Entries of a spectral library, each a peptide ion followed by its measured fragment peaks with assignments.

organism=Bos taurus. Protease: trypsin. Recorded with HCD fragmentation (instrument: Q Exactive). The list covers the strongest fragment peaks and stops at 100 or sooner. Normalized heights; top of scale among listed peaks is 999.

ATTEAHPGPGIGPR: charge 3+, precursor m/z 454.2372
145.097 ... 246 a2, 147.113 ... 265, 148.076 ... 33, 155.081 ... 139 b2-H2O, 173.092 ... 170 b2, 173.129 ... 134,
175.120 ... 100 y1, 181.109 ... 77, 185.092 ... 39, 185.165 ... 35, 201.124 ... 132, 203.103 ... 33,
209.104 ... 113, 211.143 ... 30, 212.138 ... 29, 213.087 ... 33, 215.140 ... 29, 216.116 ... 39,
216.142 ... 190, 219.113 ... 160, 230.081 ... 294, 230.151 ... 42, 235.145 ... 37, 243.135 ... 49,
247.108 ... 71, 248.161 ... 316, 251.102 ... 49, 261.088 ... 55, 262.141 ... 61, 283.111 ... 249,
284.171 ... 36, 294.080 ... 37, 298.679 ... 97 y6(2+), 303.990 ... 60, 311.106 ... 117, 323.174 ... 48,
329.193 ... 71 y3, 334.139 ... 33, 338.145 ... 58 int(EAH), 347.229 ... 97, 355.161 ... 48, 355.205 ... 30,
363.186 ... 77, 375.716 ... 300 y8(2+), 385.690 ... 31, 398.138 ... 34, 411.201 ... 117, 413.201 ... 57,
413.696 ... 32, 418.551 ... 83, 422.215 ... 755, 424.151 ... 57, 435.239 ... 45, 436.206 ... 58,
439.193 ... 133 int(TEAH), 444.246 ... 68 y9(2+), 445.714 ... 35, 466.241 ... 100, 476.227 ... 52, 479.763 ... 74 y10(2+),
486.242 ... 34, 497.203 ... 38, 499.298 ... 53 y5, 504.222 ... 46, 510.295 ... 103, 512.246 ... 30,
523.225 ... 35, 535.280 ... 41 y11-H2O(2+), 540.241 ... 35, 544.285 ... 75 y11(2+), 574.303 ... 64, 575.258 ... 31,
577.270 ... 37, 594.809 ... 374 y12(2+), 596.241 ... 151, 596.354 ... 115 y6, 597.311 ... 399, 598.321 ... 122,
627.318 ... 47, 645.339 ... 121 y13(2+), 650.331 ... 34, 653.372 ... 152 y7, 680.323 ... 84, 681.342 ... 95,
691.335 ... 32, 694.364 ... 28, 697.306 ... 45, 708.362 ... 46, 709.312 ... 191, 744.322 ... 113,
750.425 ... 999 y8, 752.416 ... 75, 753.383 ... 46, 760.388 ... 140, 770.371 ... 236, 794.360 ... 39,
796.348 ... 488, 809.397 ... 32, 810.406 ... 100, 887.485 ... 39 y9
Conf.: confident, 99%